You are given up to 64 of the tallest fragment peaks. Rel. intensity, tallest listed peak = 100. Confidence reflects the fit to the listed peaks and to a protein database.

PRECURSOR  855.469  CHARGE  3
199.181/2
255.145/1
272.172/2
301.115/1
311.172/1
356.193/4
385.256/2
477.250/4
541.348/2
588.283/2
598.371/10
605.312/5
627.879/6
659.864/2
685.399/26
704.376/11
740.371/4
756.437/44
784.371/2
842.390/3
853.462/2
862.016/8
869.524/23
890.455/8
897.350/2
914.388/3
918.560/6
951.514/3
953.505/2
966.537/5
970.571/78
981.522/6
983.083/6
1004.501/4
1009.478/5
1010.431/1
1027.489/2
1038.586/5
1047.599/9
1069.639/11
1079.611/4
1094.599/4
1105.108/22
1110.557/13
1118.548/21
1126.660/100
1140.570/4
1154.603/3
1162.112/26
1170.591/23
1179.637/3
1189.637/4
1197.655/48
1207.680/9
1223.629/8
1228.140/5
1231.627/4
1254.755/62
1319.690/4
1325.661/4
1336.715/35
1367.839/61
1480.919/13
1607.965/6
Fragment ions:
mz,ion
255.145,y2-NH3
272.172,y2
301.115,int. AND
356.193,b4
385.256,y3
541.348,y5
598.371,y6
627.879,y13++
685.399,y7
756.437,y8
842.390,b8
862.016,y17++
869.524,y9
918.560,y18++
970.571,y10
983.083,y19++
1038.586,y20-H2O++
1047.599,y20++
1069.639,y11
1105.108,y21++
1126.660,y12
1197.655,y23++
1254.755,y13
1367.839,y14
1480.919,y15
First choice: AVANDEELNQLLKGVTIASGGVLPR (probable, 90%)
Modified residues: none | Chemical formula: C111H190N32O37 | Monoisotopic mass: 2563.3970 Da | Bond coverage: 19 of 24 | Source protein: Core histone macro-H2A.2 (Macroh2a2, Q8CCK0) | Residues: 84-108 | Taxon: Mus musculus

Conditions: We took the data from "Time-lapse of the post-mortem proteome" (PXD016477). Sample origin: Mus musculus. Experimental condition: strain: CBB6F1; material: mandible (dentary); genotype: wild type; treatment: post-mortem at 21 °C; time: 24 h post-mortem. Proteins were proteolysed with trypsin. The instrument in this experiment was Q Exactive.